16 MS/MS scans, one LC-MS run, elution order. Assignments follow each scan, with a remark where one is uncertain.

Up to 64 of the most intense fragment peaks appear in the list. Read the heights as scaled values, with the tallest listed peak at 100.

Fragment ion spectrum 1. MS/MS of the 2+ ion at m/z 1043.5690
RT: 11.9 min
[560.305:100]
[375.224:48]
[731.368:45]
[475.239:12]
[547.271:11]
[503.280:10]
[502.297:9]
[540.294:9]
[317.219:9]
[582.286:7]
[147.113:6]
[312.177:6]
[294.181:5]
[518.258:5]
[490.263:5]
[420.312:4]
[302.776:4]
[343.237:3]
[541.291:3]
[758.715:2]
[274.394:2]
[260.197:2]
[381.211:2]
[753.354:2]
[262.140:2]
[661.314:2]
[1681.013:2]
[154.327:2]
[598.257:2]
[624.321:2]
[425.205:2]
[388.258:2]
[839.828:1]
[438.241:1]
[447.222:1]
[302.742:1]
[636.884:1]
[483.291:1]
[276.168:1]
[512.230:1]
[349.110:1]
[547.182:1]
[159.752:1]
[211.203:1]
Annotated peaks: no ion series assigned
Best candidate: none found

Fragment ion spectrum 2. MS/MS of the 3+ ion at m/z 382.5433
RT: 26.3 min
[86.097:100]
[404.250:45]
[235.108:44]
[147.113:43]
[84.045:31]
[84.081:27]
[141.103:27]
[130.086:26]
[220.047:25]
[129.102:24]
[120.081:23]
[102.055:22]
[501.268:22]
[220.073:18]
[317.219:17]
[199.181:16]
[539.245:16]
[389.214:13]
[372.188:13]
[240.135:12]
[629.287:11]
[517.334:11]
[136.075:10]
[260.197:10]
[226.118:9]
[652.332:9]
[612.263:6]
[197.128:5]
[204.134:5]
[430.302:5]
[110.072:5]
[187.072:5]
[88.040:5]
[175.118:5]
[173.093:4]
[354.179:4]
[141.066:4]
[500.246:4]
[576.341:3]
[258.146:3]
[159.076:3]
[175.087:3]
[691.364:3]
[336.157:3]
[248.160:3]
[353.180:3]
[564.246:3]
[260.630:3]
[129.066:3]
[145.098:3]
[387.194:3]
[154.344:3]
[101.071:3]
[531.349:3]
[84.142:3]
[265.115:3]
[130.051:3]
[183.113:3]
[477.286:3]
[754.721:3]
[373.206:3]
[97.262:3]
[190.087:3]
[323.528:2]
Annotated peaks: 147.113 y1 +K, 260.197 y2 +L, 317.219 y3 +G, 404.250 y4 +S, 517.334 y5 +I, 372.188 b3 +K(cam)AD, 500.246 b4 +Q, 629.287 b5 +E, 129.102 y1-18, 130.086 y1-17, 240.135 b2-17, 120.081 b2-18^2, 354.179 b3-18, 612.263 b5-17, 159.076 int. AD-28, 187.072 int. AD, 258.146 int. ISG, 84.045 immonium E-18, 84.081 immonium K-17, 86.097 immonium L/I, 88.040 immonium D, 101.071 immonium Q, 102.055 immonium E
Best candidate: K(cam)ADQEISGLK (30%); alternatively (cam)-KADQEISGLK (30%); alternatively KAD(cam)QEISGLK (10%)
Too few site-determining ions to place the modification firmly.

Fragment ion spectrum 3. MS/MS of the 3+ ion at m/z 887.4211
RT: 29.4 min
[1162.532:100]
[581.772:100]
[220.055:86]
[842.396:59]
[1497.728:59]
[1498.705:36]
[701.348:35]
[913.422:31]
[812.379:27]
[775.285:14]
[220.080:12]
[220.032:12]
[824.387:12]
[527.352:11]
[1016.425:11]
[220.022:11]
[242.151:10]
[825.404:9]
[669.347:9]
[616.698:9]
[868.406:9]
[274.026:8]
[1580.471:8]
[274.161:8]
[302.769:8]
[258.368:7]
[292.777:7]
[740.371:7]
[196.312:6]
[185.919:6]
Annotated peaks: no ion series assigned
Best candidate: no confident match

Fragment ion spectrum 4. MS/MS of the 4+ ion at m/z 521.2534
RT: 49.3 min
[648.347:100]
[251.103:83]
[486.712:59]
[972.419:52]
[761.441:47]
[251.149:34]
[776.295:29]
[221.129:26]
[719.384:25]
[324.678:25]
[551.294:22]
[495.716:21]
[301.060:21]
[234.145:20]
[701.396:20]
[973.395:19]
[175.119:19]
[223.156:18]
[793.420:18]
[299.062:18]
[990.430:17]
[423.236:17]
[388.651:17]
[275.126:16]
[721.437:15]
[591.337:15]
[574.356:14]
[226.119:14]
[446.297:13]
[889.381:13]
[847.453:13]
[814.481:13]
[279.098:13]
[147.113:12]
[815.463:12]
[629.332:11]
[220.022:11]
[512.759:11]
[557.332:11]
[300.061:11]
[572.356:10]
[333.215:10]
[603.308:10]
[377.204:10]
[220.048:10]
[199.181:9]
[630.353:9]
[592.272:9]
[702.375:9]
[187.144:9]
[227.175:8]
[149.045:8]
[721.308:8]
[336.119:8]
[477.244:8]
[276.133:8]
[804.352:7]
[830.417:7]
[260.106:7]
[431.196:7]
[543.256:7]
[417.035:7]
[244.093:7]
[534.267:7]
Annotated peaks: 175.119 y1 +R, 423.236 y3 +FT, 551.294 y4 +Q, 648.347 y5 +P, 324.678 y5^2, 719.384 y6 +A, 275.126 b2 +HH, 776.295 b6, 388.651 b6^2, 889.381 b7 +I, 990.430 b8 +T, 495.716 b8^2, 534.267 y4-17, 830.417 y7-17, 972.419 b8-18, 973.395 b8-17, 486.712 b8-18^2, 543.256 b9-18^2, 226.119 int. PQ, 260.106 int. MQ, 276.133 int. QF
Best candidate: HHQEEDITIMQAPQFTR as its M+1 isotope (99%)
Bonds covered: 9 of 16; Species: Drosophila melanogaster

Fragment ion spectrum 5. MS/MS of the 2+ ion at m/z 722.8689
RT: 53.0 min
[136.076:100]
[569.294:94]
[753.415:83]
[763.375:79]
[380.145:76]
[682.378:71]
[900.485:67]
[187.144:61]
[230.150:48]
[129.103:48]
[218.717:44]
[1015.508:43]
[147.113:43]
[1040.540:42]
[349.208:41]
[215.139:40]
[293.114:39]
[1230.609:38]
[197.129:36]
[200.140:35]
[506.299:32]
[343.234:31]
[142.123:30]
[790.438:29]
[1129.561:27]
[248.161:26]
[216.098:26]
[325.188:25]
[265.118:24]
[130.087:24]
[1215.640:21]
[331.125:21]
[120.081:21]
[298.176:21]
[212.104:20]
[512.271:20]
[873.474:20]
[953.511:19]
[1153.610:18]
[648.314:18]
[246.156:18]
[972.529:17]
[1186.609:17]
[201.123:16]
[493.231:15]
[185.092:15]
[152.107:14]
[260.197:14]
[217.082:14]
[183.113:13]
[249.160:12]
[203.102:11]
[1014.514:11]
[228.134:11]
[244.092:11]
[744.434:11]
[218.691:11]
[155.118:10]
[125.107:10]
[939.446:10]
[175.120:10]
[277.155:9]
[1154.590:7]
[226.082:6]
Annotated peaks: 147.113 y1 +K, 248.161 y2 +T, 349.208 y3 +T, 512.271 y4 +Y, 569.294 y5 +G, 682.378 y6 +L, 753.415 y7 +A, 900.485 y8 +F, 1015.508 y9 +N(deam), 1129.561 y10 +N, 1230.609 y11 +T, 215.139 b2 +LT, 129.103 y1-18, 130.087 y1-17, 230.150 y2-18, 197.129 b2-18, 298.176 b3-18, 187.144 a2, 185.092 int. TT-18, 203.102 int. TT, 216.098 int. TN, 265.118 int. YT, 331.125 int. TNN(deam), 120.081 immonium F, 136.076 immonium Y
Best candidate: LTTNN(deam)FALGYTTK (90%); alternatively LTTN(deam)NFALGYTTK (10%)
Too few site-determining ions to place the modification firmly.
Precursor error: -0.9 ppm; Bonds covered: 11 of 12; Species: Drosophila melanogaster

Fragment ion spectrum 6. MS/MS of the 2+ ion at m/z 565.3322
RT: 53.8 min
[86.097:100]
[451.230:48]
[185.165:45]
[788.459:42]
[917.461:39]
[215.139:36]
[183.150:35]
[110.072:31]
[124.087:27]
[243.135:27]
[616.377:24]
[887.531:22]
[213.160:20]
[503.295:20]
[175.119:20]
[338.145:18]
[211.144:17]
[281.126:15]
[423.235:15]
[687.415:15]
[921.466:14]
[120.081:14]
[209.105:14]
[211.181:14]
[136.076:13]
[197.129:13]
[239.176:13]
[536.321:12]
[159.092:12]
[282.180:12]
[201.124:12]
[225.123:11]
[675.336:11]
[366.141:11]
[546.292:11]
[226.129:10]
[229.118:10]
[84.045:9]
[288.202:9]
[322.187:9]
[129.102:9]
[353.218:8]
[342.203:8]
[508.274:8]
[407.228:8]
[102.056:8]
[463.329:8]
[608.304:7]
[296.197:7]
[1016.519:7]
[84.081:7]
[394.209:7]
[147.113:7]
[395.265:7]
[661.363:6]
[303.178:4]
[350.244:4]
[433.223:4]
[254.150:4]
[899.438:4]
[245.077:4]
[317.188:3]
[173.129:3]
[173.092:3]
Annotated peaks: 175.119 y1 +R, 303.178 y3 +AG, 503.295 y5 +SI, 616.377 y6 +L, 687.415 y7 +A, 788.459 y8 +T, 887.531 y9 +V, 243.135 b2 +EL, 342.203 b3 +V, 225.123 b2-18, 102.056 a1, 215.139 a2, 84.045 immonium E-18, 86.097 immonium L/I
Best candidate: ELVTALSIAGR (99%)
Precursor error: -0.4 ppm; Bonds covered: 7 of 10; Species: Drosophila melanogaster

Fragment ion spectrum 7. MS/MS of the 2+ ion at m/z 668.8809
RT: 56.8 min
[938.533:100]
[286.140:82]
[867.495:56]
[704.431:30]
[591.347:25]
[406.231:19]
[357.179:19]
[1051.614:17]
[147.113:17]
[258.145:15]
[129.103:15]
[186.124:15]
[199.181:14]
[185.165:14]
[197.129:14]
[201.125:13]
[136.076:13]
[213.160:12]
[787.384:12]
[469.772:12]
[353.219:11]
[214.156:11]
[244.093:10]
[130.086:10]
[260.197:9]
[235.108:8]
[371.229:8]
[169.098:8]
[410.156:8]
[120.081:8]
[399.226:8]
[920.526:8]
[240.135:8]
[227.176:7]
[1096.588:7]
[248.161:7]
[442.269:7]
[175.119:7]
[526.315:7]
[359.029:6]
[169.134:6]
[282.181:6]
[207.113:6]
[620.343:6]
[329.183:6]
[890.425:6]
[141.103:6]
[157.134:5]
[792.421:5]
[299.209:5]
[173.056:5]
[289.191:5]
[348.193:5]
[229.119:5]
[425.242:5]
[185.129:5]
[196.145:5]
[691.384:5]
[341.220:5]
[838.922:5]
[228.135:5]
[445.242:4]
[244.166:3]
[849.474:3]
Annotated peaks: 147.113 y1 +K, 248.161 y2 +T, 406.231 y4 +SA, 591.347 y5 +K(cam), 704.431 y6 +L, 867.495 y7 +Y, 938.533 y8 +A, 469.772 y8^2, 1051.614 y9 +I, 526.315 y9^2, 173.056 b2 +GD, 286.140 b3 +L, 399.226 b4 +I, 129.103 y1-18, 130.086 y1-17, 425.242 y7-18^2, 920.526 y8-18, 258.145 a3, 371.229 a4, 157.134 int. IA-28, 185.129 int. IA, 199.181 int. LI-28, 201.125 int. DL-28, 207.113 int. AY-28, 227.176 int. LI, 229.119 int. DL, 235.108 int. AY, 299.209 int. LK(cam), 348.193 int. IAY, 445.242 int. K(cam)SAT, 136.076 immonium Y
Best candidate: GDLIAYLK(cam)SATK (90%)
Precursor error: +5.6 ppm; Bonds covered: 9 of 11; Species: Drosophila melanogaster

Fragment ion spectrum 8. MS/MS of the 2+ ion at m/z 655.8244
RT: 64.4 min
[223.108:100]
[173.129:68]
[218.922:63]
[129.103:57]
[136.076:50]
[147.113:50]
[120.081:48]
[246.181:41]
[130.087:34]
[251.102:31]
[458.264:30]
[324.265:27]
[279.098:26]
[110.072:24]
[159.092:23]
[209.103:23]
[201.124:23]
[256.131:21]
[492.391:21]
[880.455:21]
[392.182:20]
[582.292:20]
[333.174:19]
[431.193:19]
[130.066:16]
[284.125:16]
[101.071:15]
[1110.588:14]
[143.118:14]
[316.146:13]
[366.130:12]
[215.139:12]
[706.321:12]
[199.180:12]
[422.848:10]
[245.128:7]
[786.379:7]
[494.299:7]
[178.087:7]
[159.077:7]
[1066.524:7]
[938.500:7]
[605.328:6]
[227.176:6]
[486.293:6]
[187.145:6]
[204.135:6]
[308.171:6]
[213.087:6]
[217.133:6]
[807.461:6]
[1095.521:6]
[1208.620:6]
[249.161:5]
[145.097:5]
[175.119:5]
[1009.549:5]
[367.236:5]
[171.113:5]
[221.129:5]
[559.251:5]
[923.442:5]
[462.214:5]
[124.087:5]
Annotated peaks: 147.113 y1 +K, 246.181 y2 +V, 458.264 y4 +PD, 605.328 y5 +F, 880.455 y7 +FQ, 1066.524 y8 +E(cam), 582.292 y9^2 +P, 245.128 b2 +FP, 431.193 b3 +E(cam), 706.321 b5 +FQ, 129.103 y1-18, 130.087 y1-17, 217.133 a2, 559.251 int. PE(cam)FQ, 101.071 immonium Q, 120.081 immonium F
Best candidate: FPE(cam)FQFPDVK (90%)
Precursor error: -0.0 ppm; Bonds covered: 7 of 9; Species: Drosophila melanogaster

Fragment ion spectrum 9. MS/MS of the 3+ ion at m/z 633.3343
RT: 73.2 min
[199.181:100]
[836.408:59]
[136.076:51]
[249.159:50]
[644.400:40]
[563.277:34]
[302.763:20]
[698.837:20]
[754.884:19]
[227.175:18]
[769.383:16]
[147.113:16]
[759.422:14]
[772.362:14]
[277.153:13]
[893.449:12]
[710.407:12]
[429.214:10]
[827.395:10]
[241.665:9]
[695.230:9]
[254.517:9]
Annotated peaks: 147.113 y1 +K, 644.400 y6, 754.884 y13^2, 836.408 y14^2 +Y, 227.175 b2 +LL, 769.383 b6, 199.181 a2, 249.159 int. LY-28, 277.153 int. LY, 136.076 immonium Y
Best candidate: LLYLLDEINEPSVTLK + a calcium ion in place of two protons (+37.947 Da) (site open) (40%)

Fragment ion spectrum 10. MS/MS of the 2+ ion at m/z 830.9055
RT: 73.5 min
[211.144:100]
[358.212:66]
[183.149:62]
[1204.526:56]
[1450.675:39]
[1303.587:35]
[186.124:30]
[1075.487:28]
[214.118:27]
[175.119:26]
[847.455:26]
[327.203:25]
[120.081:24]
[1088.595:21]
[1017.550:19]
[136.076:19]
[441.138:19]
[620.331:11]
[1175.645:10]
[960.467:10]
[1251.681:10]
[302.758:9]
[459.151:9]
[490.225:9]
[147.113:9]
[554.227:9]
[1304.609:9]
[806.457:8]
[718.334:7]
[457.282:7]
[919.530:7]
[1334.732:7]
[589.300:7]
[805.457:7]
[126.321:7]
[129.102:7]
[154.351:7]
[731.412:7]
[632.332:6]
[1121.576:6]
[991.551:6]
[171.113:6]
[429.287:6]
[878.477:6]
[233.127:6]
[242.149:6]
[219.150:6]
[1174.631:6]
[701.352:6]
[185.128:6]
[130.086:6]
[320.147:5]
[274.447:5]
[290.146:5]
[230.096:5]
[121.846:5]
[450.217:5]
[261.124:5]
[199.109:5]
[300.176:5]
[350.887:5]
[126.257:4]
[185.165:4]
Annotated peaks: 175.119 y1 +R, 290.146 y2 +D, 490.225 y4 +AE, 589.300 y5 +V, 718.334 y6 +E, 960.467 y8 +EL, 1075.487 y9 +D, 1204.526 y10 +E, 1303.587 y11 +V, 1450.675 y12 +F, 211.144 b2 +(+26)-LA, 358.212 b3 +F, 457.282 b4 +V, 701.352 b6 +ED, 183.149 a2, 429.287 a4, 171.113 int. VA, 120.081 immonium F
Best candidate: (+26)-LAFVEDELEVAEDR (85%)
Precursor error: -1.6 ppm; Bonds covered: 10 of 13; Species: Drosophila melanogaster

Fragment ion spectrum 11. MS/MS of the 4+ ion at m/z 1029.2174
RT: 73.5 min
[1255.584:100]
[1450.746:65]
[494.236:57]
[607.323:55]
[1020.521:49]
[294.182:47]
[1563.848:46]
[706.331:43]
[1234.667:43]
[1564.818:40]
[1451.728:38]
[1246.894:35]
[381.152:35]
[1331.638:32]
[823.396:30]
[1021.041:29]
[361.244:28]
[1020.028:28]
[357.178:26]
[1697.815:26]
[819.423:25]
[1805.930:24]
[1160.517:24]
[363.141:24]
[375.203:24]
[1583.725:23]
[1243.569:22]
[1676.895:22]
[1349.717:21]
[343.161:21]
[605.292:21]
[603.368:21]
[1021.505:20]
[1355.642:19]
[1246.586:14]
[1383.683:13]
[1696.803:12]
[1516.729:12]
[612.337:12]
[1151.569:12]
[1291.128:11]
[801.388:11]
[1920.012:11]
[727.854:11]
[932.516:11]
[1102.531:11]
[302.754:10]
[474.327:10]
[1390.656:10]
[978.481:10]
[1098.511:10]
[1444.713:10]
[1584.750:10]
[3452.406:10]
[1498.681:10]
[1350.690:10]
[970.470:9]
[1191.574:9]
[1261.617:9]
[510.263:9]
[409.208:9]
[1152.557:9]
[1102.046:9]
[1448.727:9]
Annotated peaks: 294.182 y2 +FK, 409.208 y3 +D, 510.263 y4 +T, 801.388 y6 +QY, 1255.584 y10, 1383.683 y11 +K, 1021.505 y17^2, 1160.517 y19^2 +YD, 1390.656 y23^2, 375.203 b3 +IFN
Best candidate: IFNPYGDDIC(cam)HAELFYDSLDSQQKPLEDQYTDFK as its M+2 isotope (75%); alternatively IFN(deam)PYGDDIC(cam)HAELFYDSLDSQQKPLEDQYTDFK as its M+1 isotope (5%)
A deamidated peptide is hard to tell from a heavier isotope of the unmodified one.

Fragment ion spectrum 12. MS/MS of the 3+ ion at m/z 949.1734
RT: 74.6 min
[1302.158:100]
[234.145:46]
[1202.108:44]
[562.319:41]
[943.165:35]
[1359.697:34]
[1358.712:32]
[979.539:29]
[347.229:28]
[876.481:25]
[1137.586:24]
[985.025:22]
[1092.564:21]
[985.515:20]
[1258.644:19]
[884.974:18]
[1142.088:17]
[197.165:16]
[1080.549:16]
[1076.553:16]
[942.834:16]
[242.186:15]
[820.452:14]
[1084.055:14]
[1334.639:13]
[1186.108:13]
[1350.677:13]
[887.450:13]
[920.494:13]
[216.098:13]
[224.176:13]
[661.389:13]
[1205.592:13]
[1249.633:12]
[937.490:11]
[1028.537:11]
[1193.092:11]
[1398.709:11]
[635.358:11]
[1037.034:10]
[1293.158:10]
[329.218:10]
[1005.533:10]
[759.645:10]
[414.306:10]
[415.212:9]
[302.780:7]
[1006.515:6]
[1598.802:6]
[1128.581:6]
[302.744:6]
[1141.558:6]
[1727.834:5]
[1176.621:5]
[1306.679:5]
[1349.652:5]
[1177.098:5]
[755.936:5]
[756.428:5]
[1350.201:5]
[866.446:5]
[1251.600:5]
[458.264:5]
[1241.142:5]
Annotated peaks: 234.145 y2 +SK, 347.229 y3 +L, 562.319 y5 +SQ, 661.389 y6 +V, 876.481 y8 +SQ, 1005.533 y9 +E, 1076.553 y10 +A, 1205.592 y11 +E, 1334.639 y12 +E, 866.446 y15^2 +RQL, 979.539 y17^2 +LL, 1037.034 y18^2 +D, 1080.549 y19^2 +S, 1137.586 y20^2 +N, 1202.108 y21^2 +E, 1258.644 y22^2 +I, 1302.158 y23^2 +S, 1358.712 y24^2 +L, 242.186 b2 +KL, 329.218 b3 +S, 887.450 b8, 635.358 b11^2 +LLR, 755.936 b13^2 +QL, 820.452 b14^2 +E, 884.974 b15^2 +E, 920.494 b16^2 +A, 985.025 b17^2 +E, 1028.537 b18^2 +S, 1092.564 b19^2 +Q, 1142.088 b20^2 +V, 1249.633 b22^2 +SQ, 458.264 y4-17, 1128.581 y20-18^2, 1193.092 y21-18^2, 1293.158 y23-18^2, 1350.201 y24-17^2, 224.176 b2-18, 1084.055 b19-17^2, 1176.621 b21-18^2, 1177.098 b21-17^2, 1241.142 b22-17^2, 942.834 parent-18^3, 943.165 parent-17^3, 216.098 int. SQ
Best candidate: KLSIENSDLLRQLEEAESQVSQLSK as its M+1 isotope (99%)
Bonds covered: 20 of 24

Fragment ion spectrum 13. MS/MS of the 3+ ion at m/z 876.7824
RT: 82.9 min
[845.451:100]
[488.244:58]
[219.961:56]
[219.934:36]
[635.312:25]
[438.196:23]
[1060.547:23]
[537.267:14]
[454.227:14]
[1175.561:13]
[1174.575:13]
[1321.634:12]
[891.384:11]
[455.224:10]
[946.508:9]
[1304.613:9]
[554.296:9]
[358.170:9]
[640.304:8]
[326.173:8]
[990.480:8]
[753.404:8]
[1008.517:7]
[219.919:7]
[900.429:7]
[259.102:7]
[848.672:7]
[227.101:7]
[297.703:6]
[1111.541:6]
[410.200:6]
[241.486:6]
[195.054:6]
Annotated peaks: 488.244 y4, 635.312 y5 +F, 845.451 y7 +PL, 946.508 y8 +T, 1060.547 y9 +N, 1174.575 y10 +N, 1321.634 y11 +F, 358.170 b4, 455.224 b5 +P, 554.296 b6 +V, 1304.613 y11-17, 438.196 b5-17, 537.267 b6-17, 990.480 b10-17, 227.101 int. PE, 259.102 int. SGN, 454.227 int. PEVQ, 640.304 int. PEVQW
Best candidate: VSGNPVPEVQWLFNNTPLFPSER as its M+1 isotope (90%)
Bonds covered: 10 of 22; Species: Drosophila melanogaster

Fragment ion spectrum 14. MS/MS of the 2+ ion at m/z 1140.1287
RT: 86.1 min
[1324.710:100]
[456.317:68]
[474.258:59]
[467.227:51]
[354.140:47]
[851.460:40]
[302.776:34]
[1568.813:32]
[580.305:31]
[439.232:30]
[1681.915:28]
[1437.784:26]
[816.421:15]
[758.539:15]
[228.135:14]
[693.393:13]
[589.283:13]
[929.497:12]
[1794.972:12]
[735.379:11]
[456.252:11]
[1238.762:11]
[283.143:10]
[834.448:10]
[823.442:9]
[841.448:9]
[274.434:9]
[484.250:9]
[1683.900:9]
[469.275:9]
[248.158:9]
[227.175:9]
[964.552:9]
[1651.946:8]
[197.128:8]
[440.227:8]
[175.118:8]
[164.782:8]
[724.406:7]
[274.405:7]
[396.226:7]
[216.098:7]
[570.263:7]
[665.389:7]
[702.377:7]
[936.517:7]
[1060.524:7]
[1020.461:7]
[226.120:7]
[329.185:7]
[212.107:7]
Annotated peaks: 248.158 y2 +TK, 474.258 y4 +PE, 589.283 y5 +D, 702.377 y6 +L, 816.421 y7 +N, 929.497 y8 +L, 1324.710 y12, 1437.784 y13 +L, 1568.813 y14 +M, 1681.915 y15 +L, 1794.972 y16 +I, 484.250 b6, 841.448 b9 +ILM, 456.252 y4-18, 354.140 b5-17, 467.227 b6-17, 580.305 b7-17, 693.393 b8-17, 823.442 b9-18, 936.517 b10-18, 227.175 int. LI, 228.135 int. NI, 396.226 int. LPAN
Best candidate: QGAGGLILMLPANILNLDPETK as its M+1 isotope (99%)
Bonds covered: 11 of 21

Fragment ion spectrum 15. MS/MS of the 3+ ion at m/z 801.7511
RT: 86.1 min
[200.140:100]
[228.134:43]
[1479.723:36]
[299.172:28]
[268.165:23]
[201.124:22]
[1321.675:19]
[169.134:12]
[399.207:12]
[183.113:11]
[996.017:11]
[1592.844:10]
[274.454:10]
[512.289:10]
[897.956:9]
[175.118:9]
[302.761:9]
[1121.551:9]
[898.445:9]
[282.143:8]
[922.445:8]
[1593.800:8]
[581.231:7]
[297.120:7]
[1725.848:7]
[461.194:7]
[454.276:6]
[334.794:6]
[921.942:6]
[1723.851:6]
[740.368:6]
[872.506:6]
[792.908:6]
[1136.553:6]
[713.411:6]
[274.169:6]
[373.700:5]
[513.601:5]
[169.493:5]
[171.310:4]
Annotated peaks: 454.276 y4, 1121.551 y9, 1321.675 y11 +SI, 1479.723 y13 +SA, 740.368 y13^2, 1592.844 y14 +I, 1723.851 y15 +M, 897.956 y16^2 +A, 996.017 y18^2 +PV, 228.134 b2 +NI, 299.172 b3 +A, 282.143 b3-17, 200.140 a2, 183.113 int. IS-18, 201.124 int. IS, 268.165 int. PVA, 399.207 int. PVAM, 512.289 int. PVAMI
Best candidate: NIANPVAMISASIDMLNH(cam)LGHK (30%)

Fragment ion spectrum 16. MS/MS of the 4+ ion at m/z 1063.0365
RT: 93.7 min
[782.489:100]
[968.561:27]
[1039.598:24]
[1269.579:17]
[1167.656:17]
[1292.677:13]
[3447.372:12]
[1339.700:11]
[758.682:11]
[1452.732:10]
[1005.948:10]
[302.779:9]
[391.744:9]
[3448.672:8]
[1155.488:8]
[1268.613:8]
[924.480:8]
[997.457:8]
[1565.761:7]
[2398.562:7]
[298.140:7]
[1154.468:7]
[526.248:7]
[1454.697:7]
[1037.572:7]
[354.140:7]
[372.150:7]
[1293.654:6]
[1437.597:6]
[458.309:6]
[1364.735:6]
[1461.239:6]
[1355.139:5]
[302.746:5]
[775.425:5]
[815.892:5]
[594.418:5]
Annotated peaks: 458.309 y4, 782.489 y7 +PVQ, 391.744 y7^2, 968.561 y8 +W, 1039.598 y9 +A, 1167.656 y11 +GA, 1339.700 y13 +GD, 372.150 b4, 354.140 b4-18, 298.140 int. PAE, 526.248 int. PAEID
Best candidate: GDAQPAEIDMLWEISKQIEGHTIC(cam)ALGDGAAWPVQGLIR as its M+3 isotope (60%)

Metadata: The origin of the sample is Drosophila melanogaster. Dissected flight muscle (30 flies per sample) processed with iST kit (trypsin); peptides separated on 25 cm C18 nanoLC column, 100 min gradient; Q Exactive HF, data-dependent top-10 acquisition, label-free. Conditions of this sample: material: flight muscle. Digestion was done with trypsin. Note that the data were acquired on Q Exactive HF with HCD fragmentation.